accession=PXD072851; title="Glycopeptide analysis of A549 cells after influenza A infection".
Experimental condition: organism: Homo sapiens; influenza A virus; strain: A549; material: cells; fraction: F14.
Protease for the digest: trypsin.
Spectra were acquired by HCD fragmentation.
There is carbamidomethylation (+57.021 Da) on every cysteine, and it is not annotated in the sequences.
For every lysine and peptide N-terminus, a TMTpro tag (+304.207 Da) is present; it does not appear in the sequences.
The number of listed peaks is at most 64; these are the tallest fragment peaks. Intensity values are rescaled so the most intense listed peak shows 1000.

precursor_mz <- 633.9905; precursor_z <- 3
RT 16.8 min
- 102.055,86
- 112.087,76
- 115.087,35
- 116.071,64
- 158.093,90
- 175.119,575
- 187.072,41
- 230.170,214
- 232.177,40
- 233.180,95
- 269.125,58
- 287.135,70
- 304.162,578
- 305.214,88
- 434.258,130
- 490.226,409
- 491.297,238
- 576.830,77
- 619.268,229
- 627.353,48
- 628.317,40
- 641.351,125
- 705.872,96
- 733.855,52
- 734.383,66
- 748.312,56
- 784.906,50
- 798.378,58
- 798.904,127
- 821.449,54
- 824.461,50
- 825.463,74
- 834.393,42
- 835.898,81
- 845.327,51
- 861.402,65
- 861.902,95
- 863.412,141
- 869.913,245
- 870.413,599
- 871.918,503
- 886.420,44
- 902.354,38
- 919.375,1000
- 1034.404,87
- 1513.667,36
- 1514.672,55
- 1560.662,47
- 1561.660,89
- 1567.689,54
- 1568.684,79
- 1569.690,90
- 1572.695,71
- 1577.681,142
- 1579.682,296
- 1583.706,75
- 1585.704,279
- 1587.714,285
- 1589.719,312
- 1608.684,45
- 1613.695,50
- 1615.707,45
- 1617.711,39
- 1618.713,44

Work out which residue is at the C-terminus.
The residue is arginine (R).

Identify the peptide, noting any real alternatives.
{"EKN[Deamidated]GNEEGEER": "99%"}

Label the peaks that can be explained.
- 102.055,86 [immonium E]
- 112.087,76 [immonium R-17]
- 115.087,35 [none]
- 116.071,64 [none]
- 158.093,90 [y1-17]
- 175.119,575 [y1]
- 187.072,41 [internal-EG]
- 230.170,214 [none]
- 232.177,40 [none]
- 233.180,95 [none]
- 269.125,58 [none]
- 287.135,70 [y2-17]
- 304.162,578 [y2]
- 305.214,88 [whole tag]
- 434.258,130 [b1]
- 490.226,409 [y4]
- 491.297,238 [b3^2]
- 576.830,77 [b5^2]
- 619.268,229 [y5]
- 627.353,48 [none]
- 628.317,40 [precursor-17^3]
- 641.351,125 [b6^2]
- 705.872,96 [b7^2]
- 733.855,52 [y10^2]
- 734.383,66 [b8^2]
- 748.312,56 [y6]
- 784.906,50 [none]
- 798.378,58 [none]
- 798.904,127 [b9^2]
- 821.449,54 [none]
- 824.461,50 [none]
- 825.463,74 [none]
- 834.393,42 [none]
- 835.898,81 [none]
- 845.327,51 [y7-17]
- 861.402,65 [none]
- 861.902,95 [none]
- 863.412,141 [none]
- 869.913,245 [none]
- 870.413,599 [none]
- 871.918,503 [none]
- 886.420,44 [none]
- 902.354,38 [y8-17]
- 919.375,1000 [y8]
- 1034.404,87 [y9]
- 1513.667,36 [none]
- 1514.672,55 [none]
- 1560.662,47 [none]
- 1561.660,89 [none]
- 1567.689,54 [none]
- 1568.684,79 [none]
- 1569.690,90 [none]
- 1572.695,71 [none]
- 1577.681,142 [none]
- 1579.682,296 [none]
- 1583.706,75 [none]
- 1585.704,279 [none]
- 1587.714,285 [none]
- 1589.719,312 [none]
- 1608.684,45 [none]
- 1613.695,50 [none]
- 1615.707,45 [none]
- 1617.711,39 [none]
- 1618.713,44 [none]